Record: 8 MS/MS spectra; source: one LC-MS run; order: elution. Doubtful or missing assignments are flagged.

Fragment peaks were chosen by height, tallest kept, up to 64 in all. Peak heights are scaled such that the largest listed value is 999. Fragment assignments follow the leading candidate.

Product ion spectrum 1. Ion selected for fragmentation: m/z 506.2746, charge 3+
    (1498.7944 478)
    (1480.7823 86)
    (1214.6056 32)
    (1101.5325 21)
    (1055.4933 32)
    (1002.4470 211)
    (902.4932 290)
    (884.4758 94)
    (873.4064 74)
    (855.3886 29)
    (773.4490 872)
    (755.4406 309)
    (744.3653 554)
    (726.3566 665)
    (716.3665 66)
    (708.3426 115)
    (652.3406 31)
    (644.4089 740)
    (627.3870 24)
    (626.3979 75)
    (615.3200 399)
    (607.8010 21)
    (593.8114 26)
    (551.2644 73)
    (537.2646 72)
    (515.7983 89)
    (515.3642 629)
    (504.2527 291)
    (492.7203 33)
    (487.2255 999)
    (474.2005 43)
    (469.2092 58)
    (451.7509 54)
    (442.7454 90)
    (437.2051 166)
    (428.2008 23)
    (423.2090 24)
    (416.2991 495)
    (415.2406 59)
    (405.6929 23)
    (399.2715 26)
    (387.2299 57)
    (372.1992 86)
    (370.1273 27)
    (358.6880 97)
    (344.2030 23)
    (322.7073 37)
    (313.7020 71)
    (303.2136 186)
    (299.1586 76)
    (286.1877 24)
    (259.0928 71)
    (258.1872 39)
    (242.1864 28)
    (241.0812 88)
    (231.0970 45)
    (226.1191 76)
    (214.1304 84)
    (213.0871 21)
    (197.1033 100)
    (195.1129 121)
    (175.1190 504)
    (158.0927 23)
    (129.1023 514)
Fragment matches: y7 = 773.4490, y6 = 644.4089, b7-H2O = 726.3566, b7 = 744.3653, y1 = 175.1190, b6 = 615.3200, y7-H2O = 755.4406, y8 = 902.4932, y8-H2O = 884.4758, y8-H2O(2+) = 442.7454, internal-EE-H2O = 241.0812, y6-H2O = 626.3979, b8 = 873.4064, internal-EE = 259.0928, y6-H2O(2+) = 313.7020, a7 = 716.3665, y7(2+) = 387.2299, y8(2+) = 451.7509, internal-EE-CO = 231.0970, y6(2+) = 322.7073, b8-H2O = 855.3886, y6-NH3 = 627.3870, y1-NH3 = 158.0927
Interpretation: M[+15.9949]LPASVEEALTALR (toss-up)

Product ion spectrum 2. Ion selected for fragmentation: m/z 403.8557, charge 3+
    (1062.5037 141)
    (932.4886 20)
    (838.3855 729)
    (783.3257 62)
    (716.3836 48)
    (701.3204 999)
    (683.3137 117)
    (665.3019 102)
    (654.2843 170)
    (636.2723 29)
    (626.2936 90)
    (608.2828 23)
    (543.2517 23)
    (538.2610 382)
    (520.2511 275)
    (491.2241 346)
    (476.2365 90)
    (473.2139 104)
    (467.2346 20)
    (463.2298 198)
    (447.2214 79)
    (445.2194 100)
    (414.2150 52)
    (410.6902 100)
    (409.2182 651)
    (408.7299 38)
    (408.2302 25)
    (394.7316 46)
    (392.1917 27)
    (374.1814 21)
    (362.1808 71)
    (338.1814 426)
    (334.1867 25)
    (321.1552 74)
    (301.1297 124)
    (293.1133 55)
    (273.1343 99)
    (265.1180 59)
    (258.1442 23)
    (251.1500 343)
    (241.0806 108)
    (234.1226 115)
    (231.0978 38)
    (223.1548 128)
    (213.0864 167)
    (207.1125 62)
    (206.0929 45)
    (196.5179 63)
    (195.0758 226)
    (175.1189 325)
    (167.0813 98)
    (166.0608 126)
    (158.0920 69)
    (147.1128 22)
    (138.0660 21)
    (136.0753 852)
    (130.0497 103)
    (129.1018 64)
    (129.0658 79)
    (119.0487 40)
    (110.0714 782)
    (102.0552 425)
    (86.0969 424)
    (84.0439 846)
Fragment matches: y5 = 701.3204, imm(Y) = 136.0753, imm(E-H2O) = 84.0439, imm(H) = 110.0714, y6 = 838.3855, y3 = 409.2182, y2 = 338.1814, a1 = 102.0552, imm(L/I) = 86.0969, y4 = 538.2610, b4-H2O = 491.2241, internal-LH = 251.1500, y1 = 175.1189, y4-H2O = 520.2511, b5-H2O = 654.2843, y8-H2O = 1062.5037, internal-LH-CO = 223.1548, internal-HY = 301.1297, y5-H2O = 683.3137, b2-H2O = 241.0806, y6-H2O(2+) = 410.6902, internal-HY-CO = 273.1343, y7(2+) = 476.2365, y2-NH3 = 321.1552, y1-NH3 = 158.0920, b6-H2O = 783.3257, internal-YE-CO = 265.1180, internal-YE = 293.1133, internal-LHY = 414.2150, a2 = 231.0978, y3-NH3 = 392.1917, internal-ELHY = 543.2517, y7-H2O(2+) = 467.2346
Interpretation: EELHYEAYR (near certain)

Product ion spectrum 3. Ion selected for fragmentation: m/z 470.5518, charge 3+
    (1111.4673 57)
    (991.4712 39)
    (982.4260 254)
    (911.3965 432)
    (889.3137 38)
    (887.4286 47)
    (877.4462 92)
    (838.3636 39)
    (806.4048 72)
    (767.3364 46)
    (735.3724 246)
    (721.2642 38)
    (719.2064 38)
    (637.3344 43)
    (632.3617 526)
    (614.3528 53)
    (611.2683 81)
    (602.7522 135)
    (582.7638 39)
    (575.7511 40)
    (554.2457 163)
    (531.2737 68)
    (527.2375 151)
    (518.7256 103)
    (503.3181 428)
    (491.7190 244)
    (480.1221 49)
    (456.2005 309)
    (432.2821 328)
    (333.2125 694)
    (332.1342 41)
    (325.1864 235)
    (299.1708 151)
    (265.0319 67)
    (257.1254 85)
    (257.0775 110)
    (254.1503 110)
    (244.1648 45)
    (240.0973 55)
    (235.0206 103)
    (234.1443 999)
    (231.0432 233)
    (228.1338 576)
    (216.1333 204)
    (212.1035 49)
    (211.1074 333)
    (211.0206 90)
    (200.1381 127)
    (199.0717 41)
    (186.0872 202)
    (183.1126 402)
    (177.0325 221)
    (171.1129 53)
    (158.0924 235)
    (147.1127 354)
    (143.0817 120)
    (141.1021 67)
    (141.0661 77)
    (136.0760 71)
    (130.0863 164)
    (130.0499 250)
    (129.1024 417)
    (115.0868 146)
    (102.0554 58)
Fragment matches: y2 = 234.1443, y3 = 333.2125, b2 = 228.1338, y6 = 632.3617, y5 = 503.3181, y1-H2O = 129.1024, y1 = 147.1127, b2-NH3 = 211.1074, y4 = 432.2821, internal-NA-CO = 158.0924, y2-H2O = 216.1333, internal-NA = 186.0872, y1-NH3 = 130.0863, b3 = 299.1708, internal-AA-CO = 115.0868, a2 = 200.1381, internal-AA = 143.0817, internal-NAA = 257.1254, imm(E) = 102.0554, y8 = 1111.4673, internal-AV = 171.1129, y6-H2O = 614.3528, internal-AC[+305.0682] = 480.1221, b6-H2O = 889.3137
Interpretation: LNAAC[+305.0682]EAVVSK (likely)

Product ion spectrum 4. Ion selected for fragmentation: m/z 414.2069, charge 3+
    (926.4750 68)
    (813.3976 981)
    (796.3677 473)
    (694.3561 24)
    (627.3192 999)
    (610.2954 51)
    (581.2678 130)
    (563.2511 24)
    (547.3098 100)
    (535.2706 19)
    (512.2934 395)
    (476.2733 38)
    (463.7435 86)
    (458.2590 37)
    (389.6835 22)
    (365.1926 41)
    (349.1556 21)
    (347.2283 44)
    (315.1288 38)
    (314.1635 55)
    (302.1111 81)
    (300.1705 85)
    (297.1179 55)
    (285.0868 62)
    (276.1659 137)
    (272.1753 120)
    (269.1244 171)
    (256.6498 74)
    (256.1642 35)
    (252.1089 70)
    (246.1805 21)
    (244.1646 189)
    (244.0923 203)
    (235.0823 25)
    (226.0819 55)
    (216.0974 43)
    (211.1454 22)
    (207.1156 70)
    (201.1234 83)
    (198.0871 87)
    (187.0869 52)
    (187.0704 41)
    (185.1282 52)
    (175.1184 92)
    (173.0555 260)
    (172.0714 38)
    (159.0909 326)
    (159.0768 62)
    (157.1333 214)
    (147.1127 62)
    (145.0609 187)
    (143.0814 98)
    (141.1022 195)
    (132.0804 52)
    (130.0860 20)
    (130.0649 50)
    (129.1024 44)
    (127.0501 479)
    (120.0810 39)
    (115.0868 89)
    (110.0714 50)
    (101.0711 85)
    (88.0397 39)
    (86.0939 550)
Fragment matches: y5 = 627.3192, y6 = 813.3976, y6-NH3 = 796.3677, y4 = 512.2934, imm(W) = 159.0909, b2 = 173.0555, internal-AL-CO = 157.1333, b3 = 244.0923, a2 = 145.0609, y2 = 276.1659, internal-LW-CO = 272.1753, internal-AA = 143.0814, y1 = 175.1184, internal-AA-CO = 115.0868, y7(2+) = 463.7435, internal-LW = 300.1705, internal-WD = 302.1111, y4(2+) = 256.6498, y3(2+) = 207.1156, y7 = 926.4750, internal-DA-CO = 159.0768, b4-H2O = 297.1179, b3-H2O = 226.0819, y5(2+) = 314.1635, internal-AL = 185.1282, y5-NH3 = 610.2954, imm(H) = 110.0714, a3 = 216.0974, internal-DA = 187.0704, imm(D) = 88.0397, b4 = 315.1288, internal-AAL = 256.1642
Interpretation: GDAALWDVHTR (near certain)

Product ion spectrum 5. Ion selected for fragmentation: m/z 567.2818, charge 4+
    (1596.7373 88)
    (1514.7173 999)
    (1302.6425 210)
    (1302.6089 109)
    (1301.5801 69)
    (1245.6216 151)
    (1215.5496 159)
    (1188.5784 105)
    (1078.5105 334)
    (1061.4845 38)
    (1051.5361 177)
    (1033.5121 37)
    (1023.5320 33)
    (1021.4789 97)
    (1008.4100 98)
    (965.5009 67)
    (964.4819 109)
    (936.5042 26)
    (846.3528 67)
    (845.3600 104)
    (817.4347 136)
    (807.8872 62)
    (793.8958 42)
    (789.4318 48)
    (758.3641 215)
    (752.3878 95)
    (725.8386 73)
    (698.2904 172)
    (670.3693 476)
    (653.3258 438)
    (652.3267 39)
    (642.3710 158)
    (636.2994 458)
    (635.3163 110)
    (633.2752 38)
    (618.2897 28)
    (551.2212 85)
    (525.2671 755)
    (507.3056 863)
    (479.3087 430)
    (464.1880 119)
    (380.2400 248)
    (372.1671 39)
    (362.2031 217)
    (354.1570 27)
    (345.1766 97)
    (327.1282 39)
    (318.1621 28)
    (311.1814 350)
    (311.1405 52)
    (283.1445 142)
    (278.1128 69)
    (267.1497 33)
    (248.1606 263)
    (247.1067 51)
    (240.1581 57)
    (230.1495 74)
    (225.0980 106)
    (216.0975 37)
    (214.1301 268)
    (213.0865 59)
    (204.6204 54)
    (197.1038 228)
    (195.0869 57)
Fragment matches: b14 = 1514.7173, b5 = 507.3056, y4 = 525.2671, b6 = 670.3693, y5-NH3 = 636.2994, y5 = 653.3258, a5 = 479.3087, b3 = 311.1814, y10 = 1078.5105, b2 = 214.1301, y2 = 248.1606, b2-NH3 = 197.1038, y3 = 362.2031, b12 = 1302.6425, b9 = 1051.5361, a6 = 642.3710, b11 = 1245.6216, internal-YF-CO = 283.1445, b7 = 817.4347, y5-H2O = 635.3163, y12 = 1302.6089, y8 = 964.4819, internal-SH = 225.0980, b10 = 1188.5784, y3-NH3 = 345.1766, y9 = 1021.4789, y6 = 752.3878, y14 = 1596.7373, y2-H2O = 230.1495, internal-YN = 278.1128, internal-PD = 213.0865, internal-HG = 195.0869, b4(2+) = 204.6204, internal-YF = 311.1405, internal-FSH = 372.1671, internal-GGPD = 327.1282, y10-NH3 = 1061.4845, b9-H2O = 1033.5121, internal-NT = 216.0975, y5-H2O(2+) = 318.1621, internal-FSH-H2O = 354.1570
Interpretation: GRPPVYFFSHGGPDVQYNTK (near certain)

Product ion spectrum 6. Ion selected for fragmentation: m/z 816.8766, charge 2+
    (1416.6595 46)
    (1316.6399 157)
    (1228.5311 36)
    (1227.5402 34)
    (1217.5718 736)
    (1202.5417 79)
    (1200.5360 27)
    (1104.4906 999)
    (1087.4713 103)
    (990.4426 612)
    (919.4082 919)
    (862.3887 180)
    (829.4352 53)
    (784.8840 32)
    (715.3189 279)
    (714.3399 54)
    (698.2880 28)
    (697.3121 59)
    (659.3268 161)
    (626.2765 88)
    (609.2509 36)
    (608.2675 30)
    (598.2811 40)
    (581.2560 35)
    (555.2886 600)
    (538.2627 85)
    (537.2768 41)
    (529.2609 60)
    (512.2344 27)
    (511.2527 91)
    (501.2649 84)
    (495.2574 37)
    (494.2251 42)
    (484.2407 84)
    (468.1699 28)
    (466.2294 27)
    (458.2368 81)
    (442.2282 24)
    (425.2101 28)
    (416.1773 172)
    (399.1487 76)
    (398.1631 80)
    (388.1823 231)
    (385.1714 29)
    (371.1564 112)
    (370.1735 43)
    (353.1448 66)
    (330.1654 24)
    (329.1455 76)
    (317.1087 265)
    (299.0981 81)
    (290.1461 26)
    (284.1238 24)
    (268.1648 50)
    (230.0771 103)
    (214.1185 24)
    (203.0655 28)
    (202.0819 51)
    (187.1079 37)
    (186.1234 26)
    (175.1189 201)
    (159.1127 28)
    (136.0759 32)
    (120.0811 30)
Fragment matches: y10 = 1104.4906, y8 = 919.4082, y11 = 1217.5718, y9 = 990.4426, y5 = 555.2886, y6 = 715.3189, b3 = 317.1087, a4 = 388.1823, y1 = 175.1189, y7 = 862.3887, b4 = 416.1773, y12 = 1316.6399, y10-NH3 = 1087.4713, internal-N[+0.9840]N = 230.0771, b5-H2O = 511.2527, b6-NH3 = 626.2765, y5-NH3 = 538.2627, a5 = 501.2649, y4 = 458.2368, b3-H2O = 299.0981, b4-H2O = 398.1631, b4-NH3 = 399.1487, internal-N[+0.9840]NV = 329.1455, b5 = 529.2609, b7-NH3 = 697.3121, b7 = 714.3399, internal-N[+0.9840]N-CO = 202.0819, y5-H2O = 537.2768, imm(F) = 120.0811, b2 = 203.0655, y6-NH3 = 698.2880, y11-NH3 = 1200.5360, b5-NH3 = 512.2344, internal-NV-CO = 186.1234, y2 = 290.1461, internal-PAD = 284.1238, internal-N[+0.9840]NVL = 442.2282, internal-NV = 214.1185
Interpretation: SN[+0.9840]NVLNAGFC[+57.0215]PPADR (likely); SNN[+0.9840]VLNAGFC[+57.0215]PPADR (long shot)
The doubt is over which residue is modified.

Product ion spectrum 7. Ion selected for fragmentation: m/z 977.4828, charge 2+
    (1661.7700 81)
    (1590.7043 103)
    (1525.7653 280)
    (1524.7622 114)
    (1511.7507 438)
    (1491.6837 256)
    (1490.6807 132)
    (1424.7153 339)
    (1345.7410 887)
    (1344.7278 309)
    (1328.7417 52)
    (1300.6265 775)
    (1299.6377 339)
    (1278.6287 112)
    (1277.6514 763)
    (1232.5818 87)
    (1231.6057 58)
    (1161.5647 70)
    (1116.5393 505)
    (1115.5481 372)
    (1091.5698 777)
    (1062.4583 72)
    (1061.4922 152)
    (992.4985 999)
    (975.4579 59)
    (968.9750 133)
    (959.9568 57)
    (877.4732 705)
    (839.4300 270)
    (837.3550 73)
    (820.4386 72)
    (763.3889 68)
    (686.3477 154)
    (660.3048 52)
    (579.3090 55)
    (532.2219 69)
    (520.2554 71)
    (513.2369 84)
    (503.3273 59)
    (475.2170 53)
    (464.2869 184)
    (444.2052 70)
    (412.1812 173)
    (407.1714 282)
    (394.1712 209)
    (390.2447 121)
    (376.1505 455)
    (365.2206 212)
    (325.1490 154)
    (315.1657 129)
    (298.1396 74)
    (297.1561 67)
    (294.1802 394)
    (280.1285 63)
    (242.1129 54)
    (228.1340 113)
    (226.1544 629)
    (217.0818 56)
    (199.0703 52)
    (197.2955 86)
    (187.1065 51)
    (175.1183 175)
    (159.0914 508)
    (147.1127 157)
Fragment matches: y2 = 294.1802, b11 = 1115.5481, y11 = 1299.6377, b9 = 839.4300, y3 = 365.2206, y4 = 464.2869, b5-H2O = 412.1812, y1 = 147.1127, b4-H2O = 325.1490, p-NH3(2+) = 968.9750, b14 = 1490.6807, y13 = 1524.7622, y5 = 579.3090, b3 = 242.1129
Interpretation: [+26.0157]-AGSTSPKPSFEPYDVAFK (likely)

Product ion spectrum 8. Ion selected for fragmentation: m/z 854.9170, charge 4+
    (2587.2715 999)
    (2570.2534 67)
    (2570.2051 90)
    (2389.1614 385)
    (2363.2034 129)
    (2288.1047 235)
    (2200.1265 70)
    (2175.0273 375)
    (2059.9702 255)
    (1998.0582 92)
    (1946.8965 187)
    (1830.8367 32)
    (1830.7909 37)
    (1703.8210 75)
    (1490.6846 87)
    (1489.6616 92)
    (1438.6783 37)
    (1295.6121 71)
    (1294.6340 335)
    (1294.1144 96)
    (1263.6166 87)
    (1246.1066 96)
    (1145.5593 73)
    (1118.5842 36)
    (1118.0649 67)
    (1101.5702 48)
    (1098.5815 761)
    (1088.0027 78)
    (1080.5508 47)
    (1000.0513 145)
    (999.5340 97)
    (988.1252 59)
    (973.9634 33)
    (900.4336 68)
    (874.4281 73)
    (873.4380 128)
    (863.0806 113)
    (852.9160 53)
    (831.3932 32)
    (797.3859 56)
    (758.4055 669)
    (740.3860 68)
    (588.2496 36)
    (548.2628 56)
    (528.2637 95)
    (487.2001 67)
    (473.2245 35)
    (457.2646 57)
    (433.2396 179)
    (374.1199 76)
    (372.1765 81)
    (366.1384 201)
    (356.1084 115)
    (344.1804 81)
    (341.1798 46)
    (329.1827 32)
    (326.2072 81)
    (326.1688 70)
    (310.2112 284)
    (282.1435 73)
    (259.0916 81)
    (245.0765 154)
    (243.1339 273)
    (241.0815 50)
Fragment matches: y24 = 2587.2715, y10 = 1098.5815, y7 = 758.4055, y22 = 2389.1614, y20 = 2175.0273, b3-H2O = 310.2112, internal-LE = 243.1339, y19 = 2059.9702, y21 = 2288.1047, y18 = 1946.8965, y4 = 433.2396, internal-ED = 245.0765, y8 = 873.4380, internal-EED-H2O = 356.1084, y24(3+) = 863.0806, y24(2+) = 1294.1144, internal-PTTLD = 528.2637, b23-H2O(2+) = 1263.6166, internal-EE = 259.0916, internal-LEE = 372.1765, internal-TLE = 344.1804, y20(2+) = 1088.0027, internal-EED = 374.1199, y16 = 1703.8210, internal-DPI = 326.1688, y7-H2O = 740.3860, y24-NH3 = 2570.2534, internal-LEED = 487.2001, b4 = 457.2646, y5 = 548.2628, internal-EE-H2O = 241.0815, y10-H2O = 1080.5508, internal-PKD = 341.1798, internal-TLEE = 473.2245, y18(2+) = 973.9634
Interpretation: ITLEEDEPTTLDLNEHQD[-18.0106]GSVPKDPIDQSAK (long shot); ITLEEDEPTTLDLNEHQDGS[-18.0106]VPKDPIDQSAK (long shot)
The doubt is over which residue is modified.

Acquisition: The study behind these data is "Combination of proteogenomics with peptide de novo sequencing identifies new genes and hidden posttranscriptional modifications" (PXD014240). Biological source: Sordaria macrospora. The sample: strain: R19027 (wild type); genotype: wild type; genome: PRJNA391581; material: mycelium; time: 7 days; medium: BMM liquid medium; method: trypsin digestion, pH 8. The sample was digested using trypsin.